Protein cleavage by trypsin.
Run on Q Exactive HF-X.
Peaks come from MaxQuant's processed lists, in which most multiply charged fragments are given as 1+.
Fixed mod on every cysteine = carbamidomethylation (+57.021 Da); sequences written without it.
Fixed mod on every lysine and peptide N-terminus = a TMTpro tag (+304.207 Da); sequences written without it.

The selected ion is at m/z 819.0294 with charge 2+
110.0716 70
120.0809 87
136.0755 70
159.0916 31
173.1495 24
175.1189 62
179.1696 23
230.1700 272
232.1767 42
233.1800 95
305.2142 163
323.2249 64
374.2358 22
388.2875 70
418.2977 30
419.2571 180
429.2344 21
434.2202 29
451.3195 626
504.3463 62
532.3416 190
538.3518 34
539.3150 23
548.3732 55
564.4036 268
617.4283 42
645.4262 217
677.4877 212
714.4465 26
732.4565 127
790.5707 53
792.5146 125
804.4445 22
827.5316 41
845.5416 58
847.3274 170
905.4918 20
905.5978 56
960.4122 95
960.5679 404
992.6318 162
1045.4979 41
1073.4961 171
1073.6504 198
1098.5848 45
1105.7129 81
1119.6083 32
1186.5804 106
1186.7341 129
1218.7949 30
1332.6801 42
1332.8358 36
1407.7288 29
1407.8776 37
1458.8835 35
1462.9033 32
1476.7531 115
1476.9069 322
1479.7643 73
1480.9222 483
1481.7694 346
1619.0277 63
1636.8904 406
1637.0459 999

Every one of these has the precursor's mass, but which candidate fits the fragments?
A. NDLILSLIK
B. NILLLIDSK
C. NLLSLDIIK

It's C: NLLSLDIIK. Tally of matched b and y ions: 8 for A, 9 for B and 16 for C.

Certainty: 99%
Annotation:
305.2142	tag ion
419.2571	b1
429.2344	internal LSLD
451.3195	y1
504.3463	a2
532.3416	b2
564.4036	y2
617.4283	a3
645.4262	b3
677.4877	y3
714.4465	b4-18
732.4565	b4
792.5146	y4
827.5316	b5-18
845.5416	b5
905.5978	y5
960.5679	b6
992.6318	y6
1073.6504	b7
1105.7129	y7
1186.7341	b8
1218.7949	y8
1637.0459	precursor